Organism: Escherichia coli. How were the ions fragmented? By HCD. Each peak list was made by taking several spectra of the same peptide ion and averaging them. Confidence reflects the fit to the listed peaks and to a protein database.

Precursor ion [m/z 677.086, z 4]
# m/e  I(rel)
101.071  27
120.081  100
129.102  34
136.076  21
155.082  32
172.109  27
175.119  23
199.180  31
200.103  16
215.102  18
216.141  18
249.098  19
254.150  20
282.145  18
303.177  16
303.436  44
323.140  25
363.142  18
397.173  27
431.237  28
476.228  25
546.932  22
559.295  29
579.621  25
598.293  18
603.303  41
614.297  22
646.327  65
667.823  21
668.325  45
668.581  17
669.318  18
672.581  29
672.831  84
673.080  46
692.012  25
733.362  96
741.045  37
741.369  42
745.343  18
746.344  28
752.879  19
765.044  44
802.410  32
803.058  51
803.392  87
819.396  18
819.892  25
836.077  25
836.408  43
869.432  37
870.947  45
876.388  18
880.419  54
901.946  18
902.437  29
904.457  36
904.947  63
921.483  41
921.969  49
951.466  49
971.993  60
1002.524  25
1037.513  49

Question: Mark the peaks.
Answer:
a1	101.071
imm. F	120.081
a2	172.109
y1	175.119
b2	200.103
int. VD	215.102
b3-NH3	282.145
y2	303.177
b4-NH3	397.173
y3	431.237
y8++	476.228
y4	559.295
b6-H2O	614.297
y5	646.327
precursor-H2O++++	672.581
precursor-NH3++++	672.831
precursor-NH3++++ isotope	673.080
y18+++	692.012
y6	733.362
y19+++	741.045
y19+++ isotope	741.369
b7-H2O	745.343
y13++	752.879
y14++	802.410
y21+++	803.058
y21+++ isotope	803.392
b15-H2O++	819.396
b15-NH3++	819.892
y22+++	836.077
y22+++ isotope	836.408
b16-NH3++	869.432
y15++	870.947
y7	880.419
precursor+++	902.437
b17-H2O++	904.457
b17-NH3++	904.947
y16++	921.483
y8	951.466
y17++	971.993
y18++	1037.513

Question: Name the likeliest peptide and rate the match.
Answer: QAVDAFMTTHVRPNSVAFSSQQQR
Confidence in the match: 99%

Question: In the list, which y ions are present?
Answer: y1, y2, y3, y4, y5, y6, y7, y8, y13, y14, y15, y16, y17, y18, y19, y21 and y22.